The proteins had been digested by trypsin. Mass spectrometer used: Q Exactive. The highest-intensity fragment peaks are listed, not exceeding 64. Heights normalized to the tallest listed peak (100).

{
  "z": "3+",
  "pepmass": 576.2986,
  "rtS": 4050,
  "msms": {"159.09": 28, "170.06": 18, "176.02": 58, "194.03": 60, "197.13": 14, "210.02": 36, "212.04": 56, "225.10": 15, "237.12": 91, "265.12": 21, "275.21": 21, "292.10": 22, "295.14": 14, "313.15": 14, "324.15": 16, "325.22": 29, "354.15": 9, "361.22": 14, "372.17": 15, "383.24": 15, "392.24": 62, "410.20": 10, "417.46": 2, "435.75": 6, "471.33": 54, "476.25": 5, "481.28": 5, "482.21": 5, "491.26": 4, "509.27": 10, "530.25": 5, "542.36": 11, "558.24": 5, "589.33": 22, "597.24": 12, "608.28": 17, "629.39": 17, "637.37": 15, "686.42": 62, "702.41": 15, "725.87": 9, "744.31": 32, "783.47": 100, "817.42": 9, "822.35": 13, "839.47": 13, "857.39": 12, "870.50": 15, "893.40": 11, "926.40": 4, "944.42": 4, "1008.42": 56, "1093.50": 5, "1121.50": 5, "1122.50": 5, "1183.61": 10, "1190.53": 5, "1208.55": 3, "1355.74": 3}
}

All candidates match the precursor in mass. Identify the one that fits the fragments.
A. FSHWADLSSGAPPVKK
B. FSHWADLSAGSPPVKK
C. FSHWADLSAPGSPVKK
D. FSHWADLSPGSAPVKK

The peptide is FSHWADLSPGSAPVKK (D). b and y ions matched to peaks: 12 for A, 12 for B, 12 for C and 15 for D.

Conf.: 0.99
Interpreted peaks: 159.09 imm W; 275.21 y2; 313.15 internal PGSA; 325.22 internal PVK; 354.15 b3-H2O; 372.17 b3; 383.24 y8-H2O 2+; 392.24 y8 2+; 410.20 internal PGSAP; 435.75 y9 2+; 471.33 y4; 482.21 internal SHWA; 509.27 internal PGSAPV; 530.25 a4; 542.36 y5; 558.24 b4; 629.39 y6; 686.42 y7; 744.31 b6; 783.47 y8; 857.39 b7; 870.50 y9; 926.40 b8-H2O; 944.42 b8; 1355.74 y13